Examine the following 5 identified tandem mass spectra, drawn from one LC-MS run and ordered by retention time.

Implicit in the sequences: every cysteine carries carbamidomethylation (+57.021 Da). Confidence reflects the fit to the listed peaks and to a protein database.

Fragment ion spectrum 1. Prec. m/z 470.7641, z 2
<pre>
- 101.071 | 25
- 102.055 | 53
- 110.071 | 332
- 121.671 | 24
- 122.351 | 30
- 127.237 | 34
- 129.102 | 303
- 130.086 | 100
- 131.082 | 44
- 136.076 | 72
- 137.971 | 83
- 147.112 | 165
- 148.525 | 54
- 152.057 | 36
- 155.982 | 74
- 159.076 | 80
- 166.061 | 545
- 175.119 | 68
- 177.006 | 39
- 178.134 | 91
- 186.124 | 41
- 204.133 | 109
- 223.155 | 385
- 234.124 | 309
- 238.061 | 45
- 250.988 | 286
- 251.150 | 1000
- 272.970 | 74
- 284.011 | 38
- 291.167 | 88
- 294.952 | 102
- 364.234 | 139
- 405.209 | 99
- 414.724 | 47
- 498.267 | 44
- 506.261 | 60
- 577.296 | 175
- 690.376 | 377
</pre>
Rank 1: LHLATNSGK
Match probability: 99%
Modified residues: none; Theoretical neutral mass: 939.5138 Da; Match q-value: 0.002
Peak identities:
<pre>
- 101.071 | 25 unknown
- 102.055 | 53 unknown
- 110.071 | 332 immonium H
- 121.671 | 24 unknown
- 122.351 | 30 unknown
- 127.237 | 34 unknown
- 129.102 | 303 y1-H2O+
- 130.086 | 100 y1-NH3+
- 131.082 | 44 unknown
- 136.076 | 72 unknown
- 137.971 | 83 unknown
- 147.112 | 165 y1+
- 148.525 | 54 unknown
- 152.057 | 36 unknown
- 155.982 | 74 unknown
- 159.076 | 80 unknown
- 166.061 | 545 unknown
- 175.119 | 68 unknown
- 177.006 | 39 unknown
- 178.134 | 91 unknown
- 186.124 | 41 y2-H2O+
- 204.133 | 109 y2+
- 223.155 | 385 a2+
- 234.124 | 309 unknown
- 238.061 | 45 unknown
- 250.988 | 286 unknown
- 251.150 | 1000 b2+
- 272.970 | 74 unknown
- 284.011 | 38 unknown
- 291.167 | 88 y3+
- 294.952 | 102 unknown
- 364.234 | 139 b3+
- 405.209 | 99 y4+
- 414.724 | 47 unknown
- 498.267 | 44 unknown
- 506.261 | 60 y5+
- 577.296 | 175 y6+
- 690.376 | 377 y7+
</pre>

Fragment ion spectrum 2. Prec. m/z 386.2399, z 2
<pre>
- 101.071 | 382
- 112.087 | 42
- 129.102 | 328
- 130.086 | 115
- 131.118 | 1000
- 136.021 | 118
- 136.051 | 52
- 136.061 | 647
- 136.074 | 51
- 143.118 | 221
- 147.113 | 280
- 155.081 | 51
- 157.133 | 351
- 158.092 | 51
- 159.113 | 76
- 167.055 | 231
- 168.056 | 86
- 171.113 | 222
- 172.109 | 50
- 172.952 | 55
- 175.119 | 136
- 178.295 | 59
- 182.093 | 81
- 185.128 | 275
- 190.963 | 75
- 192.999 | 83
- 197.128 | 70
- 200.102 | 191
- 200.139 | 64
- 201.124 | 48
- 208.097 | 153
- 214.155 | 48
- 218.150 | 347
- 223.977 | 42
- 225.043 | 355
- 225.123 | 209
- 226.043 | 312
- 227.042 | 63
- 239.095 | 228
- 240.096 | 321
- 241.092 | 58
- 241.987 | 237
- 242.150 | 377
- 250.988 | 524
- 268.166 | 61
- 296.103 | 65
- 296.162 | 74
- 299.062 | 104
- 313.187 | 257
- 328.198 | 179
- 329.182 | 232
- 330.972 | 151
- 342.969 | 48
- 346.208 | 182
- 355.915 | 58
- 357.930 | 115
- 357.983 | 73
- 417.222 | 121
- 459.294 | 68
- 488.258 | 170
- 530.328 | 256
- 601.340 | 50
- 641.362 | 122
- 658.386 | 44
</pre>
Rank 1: LQAIQAK
Match probability: 99%
Modified residues: none; Theoretical neutral mass: 770.4650 Da; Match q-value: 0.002
Peak identities:
<pre>
- 101.071 | 382 immonium Q
- 112.087 | 42 unknown
- 129.102 | 328 y1-H2O+
- 130.086 | 115 y1-NH3+
- 131.118 | 1000 unknown
- 136.021 | 118 unknown
- 136.051 | 52 unknown
- 136.061 | 647 unknown
- 136.074 | 51 unknown
- 143.118 | 221 unknown
- 147.113 | 280 y1+
- 155.081 | 51 unknown
- 157.133 | 351 unknown
- 158.092 | 51 unknown
- 159.113 | 76 unknown
- 167.055 | 231 unknown
- 168.056 | 86 unknown
- 171.113 | 222 unknown
- 172.109 | 50 unknown
- 172.952 | 55 unknown
- 175.119 | 136 unknown
- 178.295 | 59 unknown
- 182.093 | 81 unknown
- 185.128 | 275 unknown
- 190.963 | 75 unknown
- 192.999 | 83 unknown
- 197.128 | 70 unknown
- 200.102 | 191 unknown
- 200.139 | 64 y2-H2O+
- 201.124 | 48 y2-NH3+
- 208.097 | 153 unknown
- 214.155 | 48 a2+
- 218.150 | 347 y2+
- 223.977 | 42 unknown
- 225.043 | 355 unknown
- 225.123 | 209 b2-NH3+
- 226.043 | 312 unknown
- 227.042 | 63 unknown
- 239.095 | 228 unknown
- 240.096 | 321 unknown
- 241.092 | 58 unknown
- 241.987 | 237 unknown
- 242.150 | 377 b2+
- 250.988 | 524 unknown
- 268.166 | 61 unknown
- 296.103 | 65 unknown
- 296.162 | 74 b3-NH3+
- 299.062 | 104 unknown
- 313.187 | 257 b3+
- 328.198 | 179 y3-H2O+
- 329.182 | 232 y3-NH3+
- 330.972 | 151 unknown
- 342.969 | 48 unknown
- 346.208 | 182 y3+
- 355.915 | 58 unknown
- 357.930 | 115 unknown
- 357.983 | 73 unknown
- 417.222 | 121 unknown
- 459.294 | 68 y4+
- 488.258 | 170 unknown
- 530.328 | 256 y5+
- 601.340 | 50 unknown
- 641.362 | 122 y6-NH3+
- 658.386 | 44 y6+
</pre>

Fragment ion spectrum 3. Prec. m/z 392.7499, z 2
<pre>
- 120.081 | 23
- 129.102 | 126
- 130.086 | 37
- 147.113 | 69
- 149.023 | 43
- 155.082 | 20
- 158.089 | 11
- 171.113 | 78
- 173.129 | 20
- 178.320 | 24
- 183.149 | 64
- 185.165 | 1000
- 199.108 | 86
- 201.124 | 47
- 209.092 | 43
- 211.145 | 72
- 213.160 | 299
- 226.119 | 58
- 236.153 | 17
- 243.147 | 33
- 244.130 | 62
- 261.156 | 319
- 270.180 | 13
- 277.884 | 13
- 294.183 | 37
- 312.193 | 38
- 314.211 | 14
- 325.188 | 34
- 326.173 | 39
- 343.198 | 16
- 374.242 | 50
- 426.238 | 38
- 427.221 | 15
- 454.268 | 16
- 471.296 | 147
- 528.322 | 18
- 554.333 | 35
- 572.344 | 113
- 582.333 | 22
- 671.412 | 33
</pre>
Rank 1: IVTPLNK
Match probability: 99%
Modified residues: none; Theoretical neutral mass: 783.4854 Da; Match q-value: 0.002
Peak identities:
<pre>
- 120.081 | 23 unknown
- 129.102 | 126 y1-H2O+
- 130.086 | 37 y1-NH3+
- 147.113 | 69 y1+
- 149.023 | 43 unknown
- 155.082 | 20 unknown
- 158.089 | 11 unknown
- 171.113 | 78 internal TP-CO
- 173.129 | 20 internal VT-CO
- 178.320 | 24 unknown
- 183.149 | 64 internal PL-CO
- 185.165 | 1000 a2+
- 199.108 | 86 internal TP
- 201.124 | 47 internal VT
- 209.092 | 43 unknown
- 211.145 | 72 internal PL
- 213.160 | 299 b2+
- 226.119 | 58 unknown
- 236.153 | 17 y4++
- 243.147 | 33 y2-H2O+
- 244.130 | 62 y2-NH3+
- 261.156 | 319 y2+
- 270.180 | 13 unknown
- 277.884 | 13 unknown
- 294.183 | 37 internal TPL-H2O
- 312.193 | 38 internal TPL
- 314.211 | 14 b3+
- 325.188 | 34 internal PLN
- 326.173 | 39 unknown
- 343.198 | 16 unknown
- 374.242 | 50 y3+
- 426.238 | 38 internal TPLN
- 427.221 | 15 unknown
- 454.268 | 16 y4-NH3+
- 471.296 | 147 y4+
- 528.322 | 18 unknown
- 554.333 | 35 y5-H2O+
- 572.344 | 113 y5+
- 582.333 | 22 unknown
- 671.412 | 33 y6+
</pre>

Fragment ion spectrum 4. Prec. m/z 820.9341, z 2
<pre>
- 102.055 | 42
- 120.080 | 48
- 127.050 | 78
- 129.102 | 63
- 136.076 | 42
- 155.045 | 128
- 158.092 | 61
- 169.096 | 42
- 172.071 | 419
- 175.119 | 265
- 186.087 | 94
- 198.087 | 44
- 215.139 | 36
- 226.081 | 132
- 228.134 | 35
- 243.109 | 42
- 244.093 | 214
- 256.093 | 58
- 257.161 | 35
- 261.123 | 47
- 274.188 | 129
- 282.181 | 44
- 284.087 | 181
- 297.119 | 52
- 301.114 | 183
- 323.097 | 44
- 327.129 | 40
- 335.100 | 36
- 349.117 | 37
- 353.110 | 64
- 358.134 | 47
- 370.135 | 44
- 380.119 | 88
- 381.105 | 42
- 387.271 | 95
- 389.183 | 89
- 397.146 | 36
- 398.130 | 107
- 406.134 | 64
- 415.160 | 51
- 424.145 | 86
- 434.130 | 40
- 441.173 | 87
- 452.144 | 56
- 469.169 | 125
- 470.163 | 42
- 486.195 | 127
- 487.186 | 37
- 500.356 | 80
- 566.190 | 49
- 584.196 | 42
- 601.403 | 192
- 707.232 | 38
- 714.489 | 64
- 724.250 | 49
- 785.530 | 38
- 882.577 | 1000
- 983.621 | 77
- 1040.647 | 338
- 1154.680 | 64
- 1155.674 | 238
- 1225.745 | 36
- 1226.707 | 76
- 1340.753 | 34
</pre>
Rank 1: GNENAN[Deamidated]GTPAITLLVR
Match probability: 99%
Modified residues: deamidation on N6; Theoretical neutral mass: 1639.8529 Da; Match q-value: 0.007
Peak identities:
<pre>
- 102.055 | 42 immonium E
- 120.080 | 48 unknown
- 127.050 | 78 unknown
- 129.102 | 63 unknown
- 136.076 | 42 unknown
- 155.045 | 128 b2-NH3+
- 158.092 | 61 y1-NH3+
- 169.096 | 42 internal PA
- 172.071 | 419 b2+
- 175.119 | 265 y1+
- 186.087 | 94 internal NA
- 198.087 | 44 unknown
- 215.139 | 36 internal IT
- 226.081 | 132 internal NE-H2O
- 228.134 | 35 unknown
- 243.109 | 42 unknown
- 244.093 | 214 internal NE
- 256.093 | 58 unknown
- 257.161 | 35 y2-NH3+
- 261.123 | 47 unknown
- 274.188 | 129 y2+
- 282.181 | 44 internal PAI
- 284.087 | 181 b3-NH3+
- 297.119 | 52 unknown
- 301.114 | 183 b3+
- 323.097 | 44 unknown
- 327.129 | 40 unknown
- 335.100 | 36 unknown
- 349.117 | 37 unknown
- 353.110 | 64 unknown
- 358.134 | 47 internal NEN
- 370.135 | 44 unknown
- 380.119 | 88 unknown
- 381.105 | 42 unknown
- 387.271 | 95 y3+
- 389.183 | 89 unknown
- 397.146 | 36 b4-H2O+
- 398.130 | 107 b4-NH3+
- 406.134 | 64 unknown
- 415.160 | 51 b4+
- 424.145 | 86 unknown
- 434.130 | 40 unknown
- 441.173 | 87 unknown
- 452.144 | 56 unknown
- 469.169 | 125 b5-NH3+
- 470.163 | 42 unknown
- 486.195 | 127 b5+
- 487.186 | 37 unknown
- 500.356 | 80 y4+
- 566.190 | 49 unknown
- 584.196 | 42 b6-NH3+
- 601.403 | 192 y5+
- 707.232 | 38 unknown
- 714.489 | 64 y6+
- 724.250 | 49 unknown
- 785.530 | 38 y7+
- 882.577 | 1000 y8+
- 983.621 | 77 y9+
- 1040.647 | 338 y10+
- 1154.680 | 64 unknown
- 1155.674 | 238 y11+
- 1225.745 | 36 unknown
- 1226.707 | 76 y12+
- 1340.753 | 34 y13+
</pre>

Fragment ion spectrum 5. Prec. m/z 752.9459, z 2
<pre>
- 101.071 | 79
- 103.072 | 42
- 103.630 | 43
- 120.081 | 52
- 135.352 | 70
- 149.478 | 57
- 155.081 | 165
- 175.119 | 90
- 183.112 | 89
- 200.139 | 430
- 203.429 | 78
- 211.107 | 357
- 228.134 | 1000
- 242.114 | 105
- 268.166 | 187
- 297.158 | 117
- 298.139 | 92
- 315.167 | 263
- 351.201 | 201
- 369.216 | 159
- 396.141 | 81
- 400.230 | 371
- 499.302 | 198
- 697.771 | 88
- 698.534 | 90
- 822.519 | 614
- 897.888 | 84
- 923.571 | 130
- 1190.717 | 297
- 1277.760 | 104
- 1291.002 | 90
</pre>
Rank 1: NLSPGLTPLIVPQR
Match probability: 99%
Modified residues: none; Theoretical neutral mass: 1503.8773 Da; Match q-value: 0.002
Peak identities:
<pre>
- 101.071 | 79 immonium Q
- 103.072 | 42 unknown
- 103.630 | 43 unknown
- 120.081 | 52 unknown
- 135.352 | 70 unknown
- 149.478 | 57 unknown
- 155.081 | 165 internal PG
- 175.119 | 90 y1+
- 183.112 | 89 unknown
- 200.139 | 430 a2+
- 203.429 | 78 unknown
- 211.107 | 357 b2-NH3+
- 228.134 | 1000 b2+
- 242.114 | 105 internal SPG
- 268.166 | 187 internal PGL
- 297.158 | 117 b3-H2O+
- 298.139 | 92 b3-NH3+
- 315.167 | 263 b3+
- 351.201 | 201 unknown
- 369.216 | 159 internal PGLT
- 396.141 | 81 unknown
- 400.230 | 371 y3+
- 499.302 | 198 y4+
- 697.771 | 88 unknown
- 698.534 | 90 unknown
- 822.519 | 614 y7+
- 897.888 | 84 unknown
- 923.571 | 130 y8+
- 1190.717 | 297 y11+
- 1277.760 | 104 y12+
- 1291.002 | 90 unknown
</pre>

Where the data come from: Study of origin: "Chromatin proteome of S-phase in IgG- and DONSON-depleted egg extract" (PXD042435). The sample analysed here came from Xenopus laevis. Conditions of this sample: material: egg extract replicating chromatin; fraction: band 05. Enzymatic digestion was performed using trypsin. Instrument for these spectra: Orbitrap Fusion Lumos.